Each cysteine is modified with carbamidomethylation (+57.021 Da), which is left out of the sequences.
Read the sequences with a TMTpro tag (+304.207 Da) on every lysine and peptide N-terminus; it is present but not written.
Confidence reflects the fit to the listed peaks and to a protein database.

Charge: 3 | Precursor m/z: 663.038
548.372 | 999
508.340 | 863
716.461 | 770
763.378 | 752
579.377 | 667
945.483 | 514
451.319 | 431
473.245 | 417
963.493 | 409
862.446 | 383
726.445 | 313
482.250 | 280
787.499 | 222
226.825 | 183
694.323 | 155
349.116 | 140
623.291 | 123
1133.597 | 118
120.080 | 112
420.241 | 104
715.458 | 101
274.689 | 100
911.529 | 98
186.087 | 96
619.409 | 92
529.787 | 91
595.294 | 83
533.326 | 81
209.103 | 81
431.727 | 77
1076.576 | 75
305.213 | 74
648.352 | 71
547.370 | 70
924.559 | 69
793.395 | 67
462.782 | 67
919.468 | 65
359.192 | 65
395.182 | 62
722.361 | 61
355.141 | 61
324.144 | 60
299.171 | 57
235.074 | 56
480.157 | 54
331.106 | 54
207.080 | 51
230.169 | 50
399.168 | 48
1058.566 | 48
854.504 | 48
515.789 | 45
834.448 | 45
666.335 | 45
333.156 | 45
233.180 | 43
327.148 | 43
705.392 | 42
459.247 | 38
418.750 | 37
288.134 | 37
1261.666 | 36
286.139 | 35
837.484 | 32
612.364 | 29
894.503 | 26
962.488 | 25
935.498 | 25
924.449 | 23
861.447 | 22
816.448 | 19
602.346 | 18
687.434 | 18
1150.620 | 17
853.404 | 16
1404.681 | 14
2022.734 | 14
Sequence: DLS[+27.9949]DVTLGQFAGK, 0.90
Modified residues: formylation on S3
Formula: C76[13C]14H145N17[15N]4O28
Measured neutral mass: 1986.092 Da
Residues the ladder does not order: none
Fragment annotation: y1 = 451.32, y2 = 508.34, y3 = 579.38, y4 = 726.45, y5 = 854.50, y6 = 911.53, b1 = 420.24, b2 = 533.33, b3 = 648.35, b4 = 763.38, b5 = 862.45, b6 = 963.49, b7 = 1076.58, b8 = 1133.60, b9 = 1261.67, y5-NH3 = 837.48, y6-NH3 = 894.50, b6-H2O = 945.48, b7-H2O = 1058.57, a5 = 834.45, a6 = 935.50, GQ internal = 186.09, LGQ internal = 299.17, GQF internal = 333.16, imm F = 120.08, whole tag = 305.21

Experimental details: Digest: trypsin. Data were collected on Orbitrap Fusion Lumos.